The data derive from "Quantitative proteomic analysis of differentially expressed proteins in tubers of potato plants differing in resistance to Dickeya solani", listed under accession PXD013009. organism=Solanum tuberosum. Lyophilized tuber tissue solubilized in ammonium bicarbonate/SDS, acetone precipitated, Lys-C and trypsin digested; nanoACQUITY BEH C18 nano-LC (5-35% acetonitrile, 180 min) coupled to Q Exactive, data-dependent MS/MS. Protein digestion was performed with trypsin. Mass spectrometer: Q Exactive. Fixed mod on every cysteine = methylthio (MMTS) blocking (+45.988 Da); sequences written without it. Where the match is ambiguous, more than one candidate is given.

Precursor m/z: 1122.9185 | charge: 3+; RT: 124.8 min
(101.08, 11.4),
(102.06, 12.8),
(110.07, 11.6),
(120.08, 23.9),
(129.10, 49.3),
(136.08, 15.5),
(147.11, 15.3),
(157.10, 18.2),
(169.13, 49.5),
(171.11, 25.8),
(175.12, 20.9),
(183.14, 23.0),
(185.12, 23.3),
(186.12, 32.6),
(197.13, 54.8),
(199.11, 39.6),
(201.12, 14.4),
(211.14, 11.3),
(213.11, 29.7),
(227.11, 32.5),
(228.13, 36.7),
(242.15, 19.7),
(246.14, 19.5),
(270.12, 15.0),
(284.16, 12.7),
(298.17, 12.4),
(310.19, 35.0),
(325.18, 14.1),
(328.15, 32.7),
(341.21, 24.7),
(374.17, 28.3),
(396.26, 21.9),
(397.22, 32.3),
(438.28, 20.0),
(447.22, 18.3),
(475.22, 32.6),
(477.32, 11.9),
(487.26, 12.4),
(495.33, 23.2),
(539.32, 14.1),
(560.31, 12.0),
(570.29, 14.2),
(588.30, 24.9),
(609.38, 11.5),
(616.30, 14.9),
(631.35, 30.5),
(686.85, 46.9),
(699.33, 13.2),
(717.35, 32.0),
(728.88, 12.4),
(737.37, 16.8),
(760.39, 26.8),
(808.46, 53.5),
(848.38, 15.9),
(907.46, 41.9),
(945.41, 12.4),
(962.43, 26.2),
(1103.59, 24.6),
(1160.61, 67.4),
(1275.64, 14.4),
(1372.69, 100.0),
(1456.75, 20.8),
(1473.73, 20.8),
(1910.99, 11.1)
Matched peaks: 1372.69 is y13+ | 1160.61 is y11+ | 197.13 is internal-VP | 686.85 is y13++ | 907.46 is y8+ | 328.15 is b3+ | 475.22 is b4+ | 717.35 is b6+ | 631.35 is y6+ | 374.17 is internal-PEF | 760.39 is y7+ | 962.43 is b8+ | 171.11 is a2+ | 588.30 is b5+ | 1103.59 is y10+ | 120.08 is imm(F) | 495.33 is internal-PIGKV | 396.26 is internal-PIGK | 175.12 is y1+ | 1473.73 is y14+ | 1456.75 is b13+ | 447.22 is a4+ | 737.37 is y14++ | 848.38 is b7+ | 616.30 is internal-PEFLE | 1275.64 is y12+ | 570.29 is b5-H2O+ | 539.32 is internal-PVLQT | 699.33 is b6-H2O+ | 728.88 is b13++ | 945.41 is b8-NH3+ | 560.31 is a5+ | 1910.99 is y18+
Likeliest peptide: TPEFLEMNPIGKVPVLQTPDGPVFESNAIAR
Posterior probability: 0.99
Monoisotopic mass: 3365.7330 Da
Intensity explained: 55%
Bonds covered: 16 of 30
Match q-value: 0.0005
Stretches of unproven order: T1-E3, P9-V13, P14-Q17, P22-V23, S26-A30